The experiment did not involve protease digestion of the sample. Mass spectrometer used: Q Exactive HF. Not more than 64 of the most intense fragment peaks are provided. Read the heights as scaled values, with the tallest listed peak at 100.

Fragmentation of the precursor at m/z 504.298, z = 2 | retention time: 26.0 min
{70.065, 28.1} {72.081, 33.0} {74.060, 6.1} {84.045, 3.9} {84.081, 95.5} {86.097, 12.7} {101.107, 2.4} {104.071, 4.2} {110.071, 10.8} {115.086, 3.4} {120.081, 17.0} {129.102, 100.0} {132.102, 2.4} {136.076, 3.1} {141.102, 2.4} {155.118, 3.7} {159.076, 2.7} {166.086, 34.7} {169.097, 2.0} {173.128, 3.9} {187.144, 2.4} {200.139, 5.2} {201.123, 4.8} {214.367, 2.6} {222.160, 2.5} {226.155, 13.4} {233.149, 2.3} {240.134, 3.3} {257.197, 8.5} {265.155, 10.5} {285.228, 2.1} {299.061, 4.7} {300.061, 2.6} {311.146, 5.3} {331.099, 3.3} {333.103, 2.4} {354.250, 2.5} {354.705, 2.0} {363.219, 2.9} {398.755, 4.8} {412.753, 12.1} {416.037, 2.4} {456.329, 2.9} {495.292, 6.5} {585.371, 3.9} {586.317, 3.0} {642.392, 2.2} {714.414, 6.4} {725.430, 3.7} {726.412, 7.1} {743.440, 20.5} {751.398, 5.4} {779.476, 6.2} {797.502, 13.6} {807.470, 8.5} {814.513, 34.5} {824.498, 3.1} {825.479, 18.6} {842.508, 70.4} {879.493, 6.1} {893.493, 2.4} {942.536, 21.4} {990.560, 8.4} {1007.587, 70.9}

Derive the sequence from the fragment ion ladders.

The neutral mass of the precursor (m/z 504.298, 2+) is 1006.581 Da.

With water plus a proton (19.018) as the starting point, the y ladder from the C-terminus reads:
y1 166.086: +147.068 = F
y2 265.155: +99.069 = V
y? 751.398: +486.243 = a gap, not read here
y? 879.493: +128.095 = K
Mass difference, last y ion to MH+: 128.10 = K

b series, N-terminal end first, starting from the mass of a proton (1.007):
b2 257.197: +256.190 = a mass that would fit K + K
b4 456.329: +199.132 = a gap consistent with A + K
b5 585.371: +129.042 = E
b6 642.392: +57.021 = G
b7 743.440: +101.048 = T
b8 842.508: +99.068 = V
Whole peptide (MH+, less water) minus the last b ion: 147.07 = F

Together the steps give KK(199.132 Da)EGTVF, with each open stretch written as its mass.

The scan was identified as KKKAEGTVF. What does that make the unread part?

199.132 Da is KA, whose residues add up to 199.132.
Calculated mass 1006.581 Da; observed 1006.581 Da.

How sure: near certain
Fragment annotation: 72.08 is imm. V, 74.06 is imm. T, 84.05 is imm. E-H2O, 84.08 is imm. K-NH3, 101.11 is a1, 120.08 is imm. F, 166.09 is y1, 257.20 is b2, 265.16 is y2, 363.22 is b7-H2O^2, 412.75 is b8-H2O^2, 456.33 is b4, 495.29 is prec-H2O^2, 585.37 is b5, 642.39 is b6, 725.43 is b7-H2O, 726.41 is b7-NH3, 743.44 is b7, 751.40 is y7, 814.51 is a8, 824.50 is b8-H2O, 825.48 is b8-NH3, 842.51 is b8, 879.49 is y8, 1007.59 is prec